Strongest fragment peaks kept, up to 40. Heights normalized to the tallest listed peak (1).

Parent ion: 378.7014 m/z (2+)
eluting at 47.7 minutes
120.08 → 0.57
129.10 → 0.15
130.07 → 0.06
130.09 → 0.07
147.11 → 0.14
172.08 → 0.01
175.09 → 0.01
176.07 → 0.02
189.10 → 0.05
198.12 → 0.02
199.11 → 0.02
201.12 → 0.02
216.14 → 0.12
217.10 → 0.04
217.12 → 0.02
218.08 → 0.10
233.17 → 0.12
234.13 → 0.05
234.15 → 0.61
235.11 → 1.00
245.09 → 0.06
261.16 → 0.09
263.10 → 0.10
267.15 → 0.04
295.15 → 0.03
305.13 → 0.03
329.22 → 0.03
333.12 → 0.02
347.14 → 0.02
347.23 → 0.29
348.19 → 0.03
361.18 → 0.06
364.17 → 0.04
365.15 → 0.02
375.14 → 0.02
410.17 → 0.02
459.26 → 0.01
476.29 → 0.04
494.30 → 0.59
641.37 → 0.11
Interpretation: N(+0.98)FFLSK
Probability correct: 95%
Calculated mass: 755.3854 Da
Error: +3.8 ppm
Explained intensity: 87%
Backbone bonds with an ion: 5 of 5
Measured neutral mass: 755.388 Da
Fragment annotation:
  147.11 y1
  234.15 y2
  347.23 y3
  494.30 y4
  641.37 y5
  263.10 b2
  410.17 b3
  129.10 y1-H2O
  130.09 y1-NH3
  216.14 y2-H2O
  217.12 y2-NH3
  329.22 y3-H2O
  476.29 y4-H2O
  245.09 b2-H2O
  235.11 a2
  201.12 int LS
  233.17 int FL-CO
  261.16 int FL
  267.15 int FF-CO
  295.15 int FF
  348.19 int FLS
  120.08 immonium F

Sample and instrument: Sample: Homo sapiens. The sample was digested using trypsin. Note that fragmentation was by HCD.